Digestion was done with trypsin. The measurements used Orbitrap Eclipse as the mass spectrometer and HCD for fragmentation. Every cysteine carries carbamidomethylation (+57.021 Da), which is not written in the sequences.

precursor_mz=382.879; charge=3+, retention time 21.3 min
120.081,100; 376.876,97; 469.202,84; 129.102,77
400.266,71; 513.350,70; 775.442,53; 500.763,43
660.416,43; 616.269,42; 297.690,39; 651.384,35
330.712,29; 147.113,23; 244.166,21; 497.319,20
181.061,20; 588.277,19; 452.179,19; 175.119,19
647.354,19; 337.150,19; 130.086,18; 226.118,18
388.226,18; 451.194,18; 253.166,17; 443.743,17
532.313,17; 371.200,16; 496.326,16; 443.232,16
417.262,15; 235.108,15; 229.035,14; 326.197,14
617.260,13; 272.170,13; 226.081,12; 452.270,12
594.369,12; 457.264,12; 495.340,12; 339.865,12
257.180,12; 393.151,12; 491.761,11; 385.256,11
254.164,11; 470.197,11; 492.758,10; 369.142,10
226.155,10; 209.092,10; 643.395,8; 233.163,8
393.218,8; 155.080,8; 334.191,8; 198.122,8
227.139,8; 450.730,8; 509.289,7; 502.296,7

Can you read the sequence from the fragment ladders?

The precursor appears at m/z 382.879 with charge 3+; its neutral mass is 1145.615 Da.

With water plus a proton (19.018) as the starting point, the y ladder from the C-terminus reads:
y1 147.113: +128.095 = K
y2 244.166: +97.053 = P
y3 400.266: +156.100 = R
y4 513.350: +113.084 = L/I
y5 660.416: +147.066 = F
y6 775.442: +115.026 = D
Remainder from the last y ion to MH+: 371.18 = a gap, not read here

Combined: {371.18}DFLRPK. These steps give only the mass of each gap. I and L are not distinguished.

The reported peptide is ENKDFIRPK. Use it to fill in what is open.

371.18 Da is ENK, whose residues add up to 371.180.
The whole peptide comes to 1145.619 Da, against 1145.615 measured.

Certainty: secure, 99%
Annotation: 120.081: immonium F, 376.876: p-H2O+++, 469.202: b(4)-H2O, 129.102: y(1)-H2O, 400.266: y(3), 513.350: y(4), 775.442: y(6), 500.763: b(8)++, 660.416: y(5), 616.269: b(5)-H2O, 330.712: y(5)++, 147.113: y(1), 244.166: y(2), 130.086: y(1)-NH3, 388.226: y(6)++, 496.326: y(4)-NH3, 443.232: b(7)-H2O++, 417.262: int(FIR), 235.108: b(4)-H2O++, 617.260: b(5)-NH3, 226.081: b(2)-H2O, 452.270: y(7)++, 495.340: y(4)-H2O, 339.865: y(8)+++, 257.180: y(4)++, 491.761: b(8)-H2O++, 226.155: y(2)-H2O, 643.395: y(5)-NH3, 227.139: y(2)-NH3, 509.289: y(8)++